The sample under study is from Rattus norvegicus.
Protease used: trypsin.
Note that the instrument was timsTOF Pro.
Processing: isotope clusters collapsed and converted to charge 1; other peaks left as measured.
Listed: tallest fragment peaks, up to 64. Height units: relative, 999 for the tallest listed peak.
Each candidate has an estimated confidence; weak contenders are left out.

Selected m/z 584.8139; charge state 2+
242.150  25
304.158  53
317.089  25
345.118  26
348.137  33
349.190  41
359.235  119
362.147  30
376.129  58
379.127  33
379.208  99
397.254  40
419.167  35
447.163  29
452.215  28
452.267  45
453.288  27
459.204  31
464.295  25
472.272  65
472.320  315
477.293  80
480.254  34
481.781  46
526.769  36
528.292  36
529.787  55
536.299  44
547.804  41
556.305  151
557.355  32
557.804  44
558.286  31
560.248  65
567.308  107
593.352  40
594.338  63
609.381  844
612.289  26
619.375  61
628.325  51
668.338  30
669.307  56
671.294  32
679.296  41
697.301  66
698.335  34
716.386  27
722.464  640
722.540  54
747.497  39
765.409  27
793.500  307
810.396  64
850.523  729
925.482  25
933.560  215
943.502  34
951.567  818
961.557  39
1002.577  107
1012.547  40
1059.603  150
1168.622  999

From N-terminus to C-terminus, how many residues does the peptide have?
11 residues.

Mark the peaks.
y_3 +LAR at 359.235; y_4 +I at 472.320; y_5 +H at 609.381; y_6 +L at 722.464; y_7 +A at 793.500; y_7^2+ at 397.254; y_8 +G at 850.523; y_9 +T at 951.567; y_10^2+ +C[+57.0215] at 556.305; b_4 at 376.129; b_5 +A at 447.163; b_6 +L at 560.248; b_7 +H at 697.301; b_8 +I at 810.396; y_9-H2O at 933.560; b_7-H2O at 679.296; a_5 at 419.167; a_7 at 669.307; p at 1168.622; internal-GAL at 242.150; internal-GALH at 379.208

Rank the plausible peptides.
#1 GC[+57.0215]TGALHILAR: 0.99